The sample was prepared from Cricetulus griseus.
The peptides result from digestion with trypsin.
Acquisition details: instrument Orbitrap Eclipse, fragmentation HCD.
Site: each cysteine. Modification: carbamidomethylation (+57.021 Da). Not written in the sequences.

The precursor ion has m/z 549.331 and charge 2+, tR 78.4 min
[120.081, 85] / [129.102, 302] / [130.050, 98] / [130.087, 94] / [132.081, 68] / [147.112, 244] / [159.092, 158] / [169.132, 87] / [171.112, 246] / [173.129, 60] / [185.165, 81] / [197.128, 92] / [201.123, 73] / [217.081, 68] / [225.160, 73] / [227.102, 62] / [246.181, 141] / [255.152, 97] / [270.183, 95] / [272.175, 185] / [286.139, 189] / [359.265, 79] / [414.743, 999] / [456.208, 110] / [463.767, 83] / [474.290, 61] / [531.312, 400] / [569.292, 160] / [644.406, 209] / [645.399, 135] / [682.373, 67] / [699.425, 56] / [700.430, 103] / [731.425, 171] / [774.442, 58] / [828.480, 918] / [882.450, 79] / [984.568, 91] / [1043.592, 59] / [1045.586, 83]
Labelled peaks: 147.112 = y1, 731.425 = y7, 828.480 = y8, 414.743 = y8²⁺, 984.568 = y10, 171.112 = b2, 270.183 = b3, 129.102 = y1-H2O, 130.087 = y1-NH3, 169.132 = int(VP-CO), 197.128 = int(VP), 456.208 = int(PSAAE), 569.292 = int(PSAAEI)
Sequences that fit:
  IGVPSAAEIIK (near certain)
Mods: none
Elemental formula: C50H88N12O15
Backbone bonds with an ion: 5 of 10
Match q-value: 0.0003
Neutral mass: 1096.647 Da
Stretches of unproven order: S5-I10